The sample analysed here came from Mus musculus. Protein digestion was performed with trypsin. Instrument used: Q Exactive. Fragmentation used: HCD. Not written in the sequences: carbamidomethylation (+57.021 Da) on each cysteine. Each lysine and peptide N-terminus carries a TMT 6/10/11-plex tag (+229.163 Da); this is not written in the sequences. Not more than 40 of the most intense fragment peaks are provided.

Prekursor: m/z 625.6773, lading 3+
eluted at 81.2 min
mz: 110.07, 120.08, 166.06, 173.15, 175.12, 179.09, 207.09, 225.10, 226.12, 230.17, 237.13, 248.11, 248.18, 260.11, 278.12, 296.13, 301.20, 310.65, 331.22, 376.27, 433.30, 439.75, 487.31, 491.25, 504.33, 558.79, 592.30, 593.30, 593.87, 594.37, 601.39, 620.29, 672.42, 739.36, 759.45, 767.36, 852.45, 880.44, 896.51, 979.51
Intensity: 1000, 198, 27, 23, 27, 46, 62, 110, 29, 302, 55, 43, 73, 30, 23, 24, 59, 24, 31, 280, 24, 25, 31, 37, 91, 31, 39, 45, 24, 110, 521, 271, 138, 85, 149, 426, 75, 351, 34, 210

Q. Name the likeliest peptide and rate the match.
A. TCEFIVHSAPQK
Conf.: confident

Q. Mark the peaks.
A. 376.27 (y1) | 504.33 (y2) | 601.39 (y3) | 301.20 (y3^2) | 672.42 (y4) | 759.45 (y5) | 896.51 (y6) | 331.22 (b1) | 491.25 (b2) | 620.29 (b3) | 767.36 (b4) | 880.44 (b5) | 979.51 (b6) | 558.79 (b7^2) | 487.31 (y2-NH3) | 439.75 (y6-H2O^2) | 593.30 (b8-H2O^2) | 592.30 (a3) | 739.36 (a4) | 852.45 (a5) | 207.09 (internal HS-H2O) | 225.10 (internal HS) | 226.12 (internal PQ) | 237.13 (internal VH) | 278.12 (internal HSA-H2O) | 296.13 (internal HSA) | 110.07 (immonium H) | 120.08 (immonium F) | 230.17 (whole tag)

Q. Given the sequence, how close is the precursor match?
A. A theoretical m/z of 625.6781 puts the error at -1.3 ppm.

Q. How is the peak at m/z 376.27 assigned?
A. The peak at m/z 376.27 is assigned to y1, which represents the last residue (K), charge 1+.

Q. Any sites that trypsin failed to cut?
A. No missed sites.